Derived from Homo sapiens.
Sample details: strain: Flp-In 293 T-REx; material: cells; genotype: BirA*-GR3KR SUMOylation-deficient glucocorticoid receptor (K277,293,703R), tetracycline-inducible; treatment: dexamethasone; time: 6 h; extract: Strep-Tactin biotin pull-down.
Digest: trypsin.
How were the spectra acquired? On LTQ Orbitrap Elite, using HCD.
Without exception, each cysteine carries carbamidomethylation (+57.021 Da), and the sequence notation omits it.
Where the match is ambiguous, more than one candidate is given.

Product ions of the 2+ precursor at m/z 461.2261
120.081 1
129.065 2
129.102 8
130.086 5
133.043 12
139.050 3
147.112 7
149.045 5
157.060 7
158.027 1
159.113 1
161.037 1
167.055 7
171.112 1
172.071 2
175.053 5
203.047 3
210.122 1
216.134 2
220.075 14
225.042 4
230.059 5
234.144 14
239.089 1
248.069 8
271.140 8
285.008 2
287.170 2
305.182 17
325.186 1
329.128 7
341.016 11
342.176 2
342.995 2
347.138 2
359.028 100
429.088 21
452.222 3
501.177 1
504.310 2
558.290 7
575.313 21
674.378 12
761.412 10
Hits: {"CSVNGVASK": 0.99}
Molecular formula: C36H64N12O14S
Intensity explained: 48%
Protein: Methylcrotonoyl-CoA carboxylase subunit alpha, mitochondrial (MCCC1, Q96RQ3)
Position in protein: 600-608
Precursor neutral mass: 920.438 Da
Order not shown by the fragments: N4-V6
Matched peaks: 129.102 y(1)-H2O+ | 130.086 y(1)-NH3+ | 133.043 a(1)+ | 147.112 y(1)+ | 171.112 VA internal | 172.071 NG internal | 216.134 y(2)-H2O+ | 220.075 a(2)+ | 230.059 b(2)-H2O+ | 234.144 y(2)+ | 248.069 b(2)+ | 271.140 VNG internal | 287.170 y(3)-H2O+ | 305.182 y(3)+ | 329.128 b(3)-H2O+ | 342.176 NGVA internal | 347.138 b(3)+ | 452.222 parent-H2O++ | 501.177 b(5)-NH3+ | 558.290 y(6)-NH3+ | 575.313 y(6)+ | 674.378 y(7)+ | 761.412 y(8)+